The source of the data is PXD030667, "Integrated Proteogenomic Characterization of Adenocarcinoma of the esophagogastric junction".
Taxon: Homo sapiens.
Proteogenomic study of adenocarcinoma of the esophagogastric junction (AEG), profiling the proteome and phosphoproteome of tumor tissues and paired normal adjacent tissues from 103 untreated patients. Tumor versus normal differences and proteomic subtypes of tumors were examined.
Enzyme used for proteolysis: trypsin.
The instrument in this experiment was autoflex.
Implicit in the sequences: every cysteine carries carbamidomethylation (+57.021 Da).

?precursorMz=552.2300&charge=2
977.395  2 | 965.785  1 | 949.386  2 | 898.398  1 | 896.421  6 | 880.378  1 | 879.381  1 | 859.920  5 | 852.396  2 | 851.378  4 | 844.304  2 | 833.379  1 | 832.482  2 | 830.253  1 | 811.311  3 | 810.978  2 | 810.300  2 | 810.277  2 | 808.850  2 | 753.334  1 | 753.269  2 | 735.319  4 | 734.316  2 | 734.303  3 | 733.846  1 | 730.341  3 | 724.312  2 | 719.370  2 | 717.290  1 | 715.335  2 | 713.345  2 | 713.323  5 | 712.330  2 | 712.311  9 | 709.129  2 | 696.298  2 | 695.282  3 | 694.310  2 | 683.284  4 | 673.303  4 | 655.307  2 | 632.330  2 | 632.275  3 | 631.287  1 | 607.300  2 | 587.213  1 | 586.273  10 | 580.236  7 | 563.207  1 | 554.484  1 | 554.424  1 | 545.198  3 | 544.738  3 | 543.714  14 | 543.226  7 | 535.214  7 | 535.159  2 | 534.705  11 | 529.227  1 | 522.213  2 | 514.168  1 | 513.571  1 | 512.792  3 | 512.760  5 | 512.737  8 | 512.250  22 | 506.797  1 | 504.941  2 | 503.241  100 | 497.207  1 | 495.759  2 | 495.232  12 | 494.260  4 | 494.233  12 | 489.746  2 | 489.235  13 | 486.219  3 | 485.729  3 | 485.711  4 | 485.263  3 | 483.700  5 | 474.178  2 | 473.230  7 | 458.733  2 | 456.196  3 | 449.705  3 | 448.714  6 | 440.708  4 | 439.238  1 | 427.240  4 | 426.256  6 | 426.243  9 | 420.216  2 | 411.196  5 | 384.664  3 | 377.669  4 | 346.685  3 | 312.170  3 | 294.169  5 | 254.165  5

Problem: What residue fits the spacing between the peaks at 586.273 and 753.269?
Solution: A difference of 166.996 is observed; it matches serine (S) with phosphorylation, residue mass 166.998.

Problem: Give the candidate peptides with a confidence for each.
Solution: HRGS(ph)CPGPR (secure)

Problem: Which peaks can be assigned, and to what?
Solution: parent-H3PO4++ = 503.24, parent-NH3++ = 543.71, y5+ = 586.27, y7-H3PO4+ = 712.31, y4+ = 426.24, parent-H2O++ = 543.23, b5-H3PO4+ = 580.24, b2+ = 294.17, y8++ = 483.70, y3-NH3+ = 312.17, b7-H3PO4+ = 734.32, b4-H3PO4+ = 420.22, y6+ = 753.27, y7+ = 810.30

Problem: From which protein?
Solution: Phosphatidate cytidylyltransferase 1 (CDS1, Q92903), residues 6 to 14.

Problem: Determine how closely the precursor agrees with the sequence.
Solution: theoretical_mz=552.2319; error=-3.4 ppm.

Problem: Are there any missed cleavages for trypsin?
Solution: Missed after R2; count 1.